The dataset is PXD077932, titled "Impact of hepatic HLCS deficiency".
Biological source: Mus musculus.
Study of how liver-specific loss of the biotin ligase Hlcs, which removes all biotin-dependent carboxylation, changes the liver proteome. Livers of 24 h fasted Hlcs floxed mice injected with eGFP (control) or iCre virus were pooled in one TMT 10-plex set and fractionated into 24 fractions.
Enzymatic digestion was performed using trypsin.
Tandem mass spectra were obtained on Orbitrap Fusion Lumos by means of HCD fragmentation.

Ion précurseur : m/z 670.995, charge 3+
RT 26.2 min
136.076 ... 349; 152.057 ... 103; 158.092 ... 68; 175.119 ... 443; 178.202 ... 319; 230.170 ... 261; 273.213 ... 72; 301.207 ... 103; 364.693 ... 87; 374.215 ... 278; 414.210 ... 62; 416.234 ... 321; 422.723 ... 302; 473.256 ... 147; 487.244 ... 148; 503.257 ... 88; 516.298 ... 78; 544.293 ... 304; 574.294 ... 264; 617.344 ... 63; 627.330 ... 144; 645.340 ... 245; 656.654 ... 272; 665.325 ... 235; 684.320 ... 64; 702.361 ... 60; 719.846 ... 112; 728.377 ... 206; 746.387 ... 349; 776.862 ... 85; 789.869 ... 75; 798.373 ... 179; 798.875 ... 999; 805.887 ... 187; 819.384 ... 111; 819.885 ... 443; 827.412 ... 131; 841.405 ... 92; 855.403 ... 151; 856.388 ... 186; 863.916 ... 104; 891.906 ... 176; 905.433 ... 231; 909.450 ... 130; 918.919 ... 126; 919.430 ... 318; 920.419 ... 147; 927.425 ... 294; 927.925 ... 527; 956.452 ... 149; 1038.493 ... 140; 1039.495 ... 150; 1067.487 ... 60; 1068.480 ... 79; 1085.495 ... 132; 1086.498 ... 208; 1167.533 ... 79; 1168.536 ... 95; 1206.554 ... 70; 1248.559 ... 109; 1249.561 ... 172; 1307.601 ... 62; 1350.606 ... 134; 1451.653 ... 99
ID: [+229.1629]-ADGATTYEENRAEAQR
Reliability: 99%
Elemental formula: C79[13C]4H132N25[15N]O32; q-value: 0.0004; Organism: Mus musculus
Peak labels:
175.119: y1 +R
374.215: y3 +AQ
503.257: y4 +E
574.294: y5 +A
422.723: y7^2 +NR
487.244: y8^2 +E
798.373: y14^2
301.207: b1 +[+229.1629]-A
416.234: b2 +D
473.256: b3 +G
544.293: b4 +A
645.340: b5 +T
746.387: b6 +T
909.450: b7 +Y
1038.493: b8 +E
1167.533: b9 +E
819.384: b13^2
158.092: y1-NH3
827.412: y7-NH3
414.210: y7-NH3^2
956.452: y8-NH3
1085.495: y9-NH3
1248.559: y10-NH3
627.330: b5-H2O
728.377: b6-H2O
273.213: a1
516.298: a4
617.344: a5
665.325: precursor-NH3^3
136.076: immonium Y
230.170: intact tag
1039.495: b8+i
1168.536: b9+i